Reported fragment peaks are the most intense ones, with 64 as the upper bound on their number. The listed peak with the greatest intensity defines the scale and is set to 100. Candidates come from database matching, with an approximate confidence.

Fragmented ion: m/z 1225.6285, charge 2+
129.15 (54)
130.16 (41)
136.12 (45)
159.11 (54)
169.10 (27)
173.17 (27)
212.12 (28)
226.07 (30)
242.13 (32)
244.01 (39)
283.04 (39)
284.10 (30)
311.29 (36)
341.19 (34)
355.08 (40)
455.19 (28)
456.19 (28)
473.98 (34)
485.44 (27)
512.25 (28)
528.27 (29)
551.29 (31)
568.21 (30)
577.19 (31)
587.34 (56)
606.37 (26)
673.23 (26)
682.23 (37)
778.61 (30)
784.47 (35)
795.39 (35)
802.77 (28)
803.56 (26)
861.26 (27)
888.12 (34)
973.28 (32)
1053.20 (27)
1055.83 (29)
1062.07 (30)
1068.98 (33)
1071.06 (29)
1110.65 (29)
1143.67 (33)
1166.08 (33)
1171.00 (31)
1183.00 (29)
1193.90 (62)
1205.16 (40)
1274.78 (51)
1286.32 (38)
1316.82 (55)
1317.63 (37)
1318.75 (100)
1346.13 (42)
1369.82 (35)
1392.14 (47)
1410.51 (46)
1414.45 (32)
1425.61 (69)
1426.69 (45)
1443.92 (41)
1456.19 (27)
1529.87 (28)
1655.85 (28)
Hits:
1. M(ox)YKENITEPEILASLDELIGR [highly likely, 90%]
Formula: C107H176N26O37S
Mass error: +0.6 ppm
Intensity explained: 22%
Bond coverage: 7 of 20
Observed mass: 2449.242 Da
Identified fragments: 136.12: immonium Y, 283.04: a2, 311.29: b2, 551.29: b4-NH3, 568.21: b4, 587.34: y5, 682.23: b5, 795.39: b6, 973.28: y9, 1071.06: y19(2+), 1425.61: y13, 1426.69: y13 isotope, 1655.85: y15

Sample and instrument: Peptides were generated by digestion with trypsin. Instrument: Orbitrap Fusion (fragmentation by HCD). Low-resolution MS/MS; allow 0.5 m/z on fragment masses.